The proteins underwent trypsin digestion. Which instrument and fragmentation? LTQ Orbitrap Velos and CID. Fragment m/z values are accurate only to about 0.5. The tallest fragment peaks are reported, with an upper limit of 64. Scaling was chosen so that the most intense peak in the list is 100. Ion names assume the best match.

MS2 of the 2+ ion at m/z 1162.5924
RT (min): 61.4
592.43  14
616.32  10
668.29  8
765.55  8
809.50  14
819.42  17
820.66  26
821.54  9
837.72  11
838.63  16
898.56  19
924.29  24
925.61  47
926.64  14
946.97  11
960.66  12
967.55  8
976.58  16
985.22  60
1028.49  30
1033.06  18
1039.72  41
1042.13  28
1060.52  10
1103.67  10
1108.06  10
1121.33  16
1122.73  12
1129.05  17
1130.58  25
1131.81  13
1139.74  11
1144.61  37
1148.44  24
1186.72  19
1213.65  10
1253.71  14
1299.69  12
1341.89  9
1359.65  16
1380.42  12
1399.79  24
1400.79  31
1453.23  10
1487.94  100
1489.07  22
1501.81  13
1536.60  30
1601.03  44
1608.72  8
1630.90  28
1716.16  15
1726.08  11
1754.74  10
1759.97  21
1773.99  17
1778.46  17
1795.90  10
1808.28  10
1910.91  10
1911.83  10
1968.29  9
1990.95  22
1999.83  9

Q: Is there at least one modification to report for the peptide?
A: Yes, the peptide bears oxidation on M13.

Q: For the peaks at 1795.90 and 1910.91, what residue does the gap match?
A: The step is 115.01; aspartate (D) has residue mass 115.03 and matches it.

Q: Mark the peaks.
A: [(925.61, "y(9)"), (1039.72, "y(10)"), (1186.72, "y(11)"), (1299.69, "y(12)"), (1400.79, "y(13)"), (1487.94, "y(14)"), (1601.03, "y(15)"), (985.22, "y(19) 2+"), (1042.13, "y(20) 2+"), (1399.79, "b(14)"), (1795.90, "b(18)"), (1910.91, "b(19)"), (592.43, "b(7)-NH3"), (820.66, "b(9)-NH3"), (809.50, "a(9)"), (821.54, "b(9)-NH3 13C"), (926.64, "y(9) 13C"), (1489.07, "y(14) 13C"), (1911.83, "b(19) 13C")]

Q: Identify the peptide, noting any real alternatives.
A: ALGNPVGDISTLM(+15.99)NPEAVDGIPK
Match confidence: near certain, 99%

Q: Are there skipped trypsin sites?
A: Zero missed sites.

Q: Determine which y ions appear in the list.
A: y9, y10, y11, y12, y13, y14, y15, y19 and y20.

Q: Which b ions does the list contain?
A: b14, b18 and b19.

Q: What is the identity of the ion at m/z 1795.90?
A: At m/z 1795.90 the ion is b(18), which denotes the first 18 residues (ALGNPVGDISTLMNPEAV), charge 1+.